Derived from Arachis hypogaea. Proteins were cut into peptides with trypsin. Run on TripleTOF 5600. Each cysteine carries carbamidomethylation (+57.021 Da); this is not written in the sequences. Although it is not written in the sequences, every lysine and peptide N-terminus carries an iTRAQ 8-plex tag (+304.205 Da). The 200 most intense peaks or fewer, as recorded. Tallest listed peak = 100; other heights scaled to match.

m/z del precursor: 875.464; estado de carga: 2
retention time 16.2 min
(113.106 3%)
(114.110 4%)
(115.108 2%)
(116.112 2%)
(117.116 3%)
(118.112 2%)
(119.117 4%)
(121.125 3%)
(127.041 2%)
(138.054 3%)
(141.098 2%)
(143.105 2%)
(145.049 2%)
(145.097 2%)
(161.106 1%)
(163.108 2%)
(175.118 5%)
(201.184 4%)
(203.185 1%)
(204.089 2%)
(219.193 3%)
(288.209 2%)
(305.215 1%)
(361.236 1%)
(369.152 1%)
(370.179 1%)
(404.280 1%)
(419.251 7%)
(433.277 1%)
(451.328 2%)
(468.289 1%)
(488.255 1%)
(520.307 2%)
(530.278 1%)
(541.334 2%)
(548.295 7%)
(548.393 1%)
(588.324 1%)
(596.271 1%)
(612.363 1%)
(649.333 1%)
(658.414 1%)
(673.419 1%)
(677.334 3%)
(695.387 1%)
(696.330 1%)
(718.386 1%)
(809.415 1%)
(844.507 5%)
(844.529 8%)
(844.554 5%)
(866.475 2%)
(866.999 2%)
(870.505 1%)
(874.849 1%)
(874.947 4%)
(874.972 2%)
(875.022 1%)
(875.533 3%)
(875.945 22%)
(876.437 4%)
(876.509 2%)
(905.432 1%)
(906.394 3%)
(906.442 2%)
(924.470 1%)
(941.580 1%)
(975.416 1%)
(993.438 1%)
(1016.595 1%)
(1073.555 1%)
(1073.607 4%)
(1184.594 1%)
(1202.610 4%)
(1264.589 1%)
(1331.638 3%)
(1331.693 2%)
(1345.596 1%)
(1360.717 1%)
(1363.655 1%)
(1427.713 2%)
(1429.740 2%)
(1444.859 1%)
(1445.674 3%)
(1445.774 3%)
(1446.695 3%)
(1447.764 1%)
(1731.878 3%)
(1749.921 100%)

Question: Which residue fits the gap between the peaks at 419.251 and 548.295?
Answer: The gap equals 129.044 and corresponds to glutamate (E), which has a residue mass of 129.043.

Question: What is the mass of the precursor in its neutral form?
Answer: M = (m/z − 1.00728) × 2 = 1748.913 Da.

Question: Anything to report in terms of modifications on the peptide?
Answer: Yes, it is modified: deamidation on N6.

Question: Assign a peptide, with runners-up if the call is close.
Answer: {"NEEGGN[+0.9840]SVATVVLR": "95%"}

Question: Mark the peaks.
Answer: 175.118 = y1 +R, 658.414 = y6, 844.529 = y8 +SV, 1073.607 = y11 +GGN[+0.9840], 1202.610 = y12 +E, 1331.693 = y13 +E, 419.251 = b1 +N, 548.295 = b2 +E, 677.334 = b3 +E, 906.394 = b6 +GGN[+0.9840], 993.438 = b7 +S, 1264.589 = b10 +VAT, 1363.655 = b11 +V, 530.278 = b2-18, 975.416 = b7-18, 1445.674 = b12-17, 520.307 = a2, 649.333 = a3, 866.475 = p-18^2, 1749.921 = p, 113.106 = reporter ion, 114.110 = reporter ion, 115.108 = reporter ion, 116.112 = reporter ion, 117.116 = reporter ion, 118.112 = reporter ion, 119.117 = reporter ion

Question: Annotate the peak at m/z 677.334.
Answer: Assignment for m/z 677.334: b3, i.e. the first 3 residues (NEE), charge 1+.

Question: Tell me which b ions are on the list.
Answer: b1, b2, b3, b6, b7, b10 and b11.

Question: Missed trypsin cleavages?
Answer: Zero.